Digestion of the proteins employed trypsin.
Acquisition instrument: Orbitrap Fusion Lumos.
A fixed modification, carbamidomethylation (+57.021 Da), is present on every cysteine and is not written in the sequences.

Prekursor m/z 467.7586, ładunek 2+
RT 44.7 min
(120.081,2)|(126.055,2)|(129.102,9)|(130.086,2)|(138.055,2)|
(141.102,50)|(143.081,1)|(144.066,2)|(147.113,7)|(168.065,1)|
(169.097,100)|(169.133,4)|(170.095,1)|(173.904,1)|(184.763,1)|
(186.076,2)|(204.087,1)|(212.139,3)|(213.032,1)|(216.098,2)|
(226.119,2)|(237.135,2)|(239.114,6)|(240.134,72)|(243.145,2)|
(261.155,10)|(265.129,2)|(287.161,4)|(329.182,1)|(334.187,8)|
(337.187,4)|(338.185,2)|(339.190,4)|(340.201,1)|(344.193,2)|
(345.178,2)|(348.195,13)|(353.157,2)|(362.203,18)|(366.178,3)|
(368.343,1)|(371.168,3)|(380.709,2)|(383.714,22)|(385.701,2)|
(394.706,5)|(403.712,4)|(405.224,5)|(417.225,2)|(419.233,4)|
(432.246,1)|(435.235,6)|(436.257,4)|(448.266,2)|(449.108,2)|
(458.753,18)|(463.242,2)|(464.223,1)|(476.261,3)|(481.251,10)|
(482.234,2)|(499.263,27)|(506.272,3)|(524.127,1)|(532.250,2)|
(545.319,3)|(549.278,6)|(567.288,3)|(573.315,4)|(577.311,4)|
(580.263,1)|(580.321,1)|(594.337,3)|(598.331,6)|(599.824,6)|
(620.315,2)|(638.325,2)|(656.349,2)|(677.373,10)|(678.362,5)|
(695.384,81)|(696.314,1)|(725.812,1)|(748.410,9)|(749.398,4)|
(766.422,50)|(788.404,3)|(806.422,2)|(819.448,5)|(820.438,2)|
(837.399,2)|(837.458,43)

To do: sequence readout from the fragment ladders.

Neutral mass 933.503 Da (precursor m/z 467.7586, 2+).

y ladder as read from the C-terminus, with water plus a proton (19.018) as the base:
y1 147.113: +128.095 = K
y2 261.155: +114.042 = N
y3 362.203: +101.048 = T
y4 499.263: +137.060 = H
y5 598.331: +99.068 = V
y6 695.384: +97.053 = P
y7 766.422: +71.038 = A
y8 837.458: +71.036 = A
Remaining mass between the last y ion and MH+: 97.05 = P

b series (read from the N-terminus; start 1.007, a proton):
b2 169.097: +168.090 = a gap, perhaps A + P
b3 240.134: +71.037 = A
b4 337.187: +97.053 = P
b5 436.257: +99.070 = V
b6 573.315: +137.058 = H
b8 788.404: +215.089 = a gap, perhaps N + T, or Q + S
Going from the last b ion to the whole peptide (MH+ minus water): 128.10 = K

The spectrum is assigned to PAAPVHTNK, calculated mass 933.503 Da.

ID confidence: 99%
What each peak is:
y1-H2O+: 129.102
y1-NH3+: 130.086
a2+: 141.102
int AA: 143.081
y1+: 147.113
b2+: 169.097
a3+: 212.139
int TN: 216.098
int VH: 237.135
int HT: 239.114
b3+: 240.134
y2-H2O+: 243.145
y2+: 261.155
b6++: 287.161
int PVH: 334.187
b4+: 337.187
int VHT: 338.185
y6-H2O++: 339.190
y3-H2O+: 344.193
y3-NH3+: 345.178
y6++: 348.195
int HTN: 353.157
y3+: 362.203
y7++: 383.714
b8-H2O++: 385.701
b8++: 394.706
int APVH: 405.224
y8++: 419.233
int PVHT: 435.235
b5+: 436.257
precursor-H2O++: 458.753
y4-H2O+: 481.251
y4-NH3+: 482.234
y4+: 499.263
a6+: 545.319
int PVHTN: 549.278
b6+: 573.315
y5-H2O+: 580.321
y5+: 598.331
b7-H2O+: 656.349
y6-H2O+: 677.373
y6-NH3+: 678.362
y6+: 695.384
y7-H2O+: 748.410
y7-NH3+: 749.398
y7+: 766.422
b8+: 788.404
y8-H2O+: 819.448
y8-NH3+: 820.438
y8+: 837.458